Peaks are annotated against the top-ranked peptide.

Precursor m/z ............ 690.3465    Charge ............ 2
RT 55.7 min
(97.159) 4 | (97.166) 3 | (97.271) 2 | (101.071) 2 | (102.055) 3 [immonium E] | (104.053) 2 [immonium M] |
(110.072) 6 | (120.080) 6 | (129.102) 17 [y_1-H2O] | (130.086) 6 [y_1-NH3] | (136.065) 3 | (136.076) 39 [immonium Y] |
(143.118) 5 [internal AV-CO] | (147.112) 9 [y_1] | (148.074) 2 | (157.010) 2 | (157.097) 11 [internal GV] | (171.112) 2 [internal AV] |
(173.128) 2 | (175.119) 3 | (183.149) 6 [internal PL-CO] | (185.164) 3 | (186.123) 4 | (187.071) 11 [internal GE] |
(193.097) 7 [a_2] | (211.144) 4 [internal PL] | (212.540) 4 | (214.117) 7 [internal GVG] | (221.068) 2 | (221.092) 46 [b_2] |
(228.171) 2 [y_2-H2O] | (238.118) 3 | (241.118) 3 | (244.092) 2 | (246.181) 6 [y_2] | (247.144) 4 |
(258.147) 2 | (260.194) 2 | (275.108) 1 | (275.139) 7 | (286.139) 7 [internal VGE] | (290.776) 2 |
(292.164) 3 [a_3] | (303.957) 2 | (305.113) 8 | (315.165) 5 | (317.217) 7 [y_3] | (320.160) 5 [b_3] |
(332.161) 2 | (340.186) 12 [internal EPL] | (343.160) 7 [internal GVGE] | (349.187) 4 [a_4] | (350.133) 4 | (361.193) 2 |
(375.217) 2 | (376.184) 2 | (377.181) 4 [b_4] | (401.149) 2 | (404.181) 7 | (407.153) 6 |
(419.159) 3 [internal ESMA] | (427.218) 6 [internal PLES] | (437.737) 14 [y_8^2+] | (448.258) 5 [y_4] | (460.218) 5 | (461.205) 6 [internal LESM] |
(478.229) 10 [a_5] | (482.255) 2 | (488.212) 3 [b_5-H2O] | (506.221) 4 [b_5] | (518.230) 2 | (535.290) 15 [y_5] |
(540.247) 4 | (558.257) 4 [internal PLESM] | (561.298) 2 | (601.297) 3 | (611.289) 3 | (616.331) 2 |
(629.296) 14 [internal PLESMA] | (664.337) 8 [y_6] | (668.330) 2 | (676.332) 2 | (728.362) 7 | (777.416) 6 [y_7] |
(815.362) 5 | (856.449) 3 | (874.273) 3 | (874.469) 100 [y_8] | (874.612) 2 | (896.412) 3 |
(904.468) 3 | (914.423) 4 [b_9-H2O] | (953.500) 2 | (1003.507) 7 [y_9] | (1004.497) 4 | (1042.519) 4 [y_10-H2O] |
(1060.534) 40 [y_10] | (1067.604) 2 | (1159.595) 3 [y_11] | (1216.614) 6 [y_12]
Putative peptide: YGVGEPLESMAVK
P(correct): 99%
PTMs: none
Elemental formula: C61H98N14O20S
Calculated monoisotopic mass: 1378.6803 Da
Error: -1.3 ppm
Backbone bonds with an ion: 12 of 12
Species: Mus musculus
Observed mass: 1378.678 Da

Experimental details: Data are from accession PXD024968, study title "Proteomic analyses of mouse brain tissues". Origin (species): Mus musculus. The proteins had been digested by trypsin. Instrument: Q Exactive HF (fragmentation by HCD).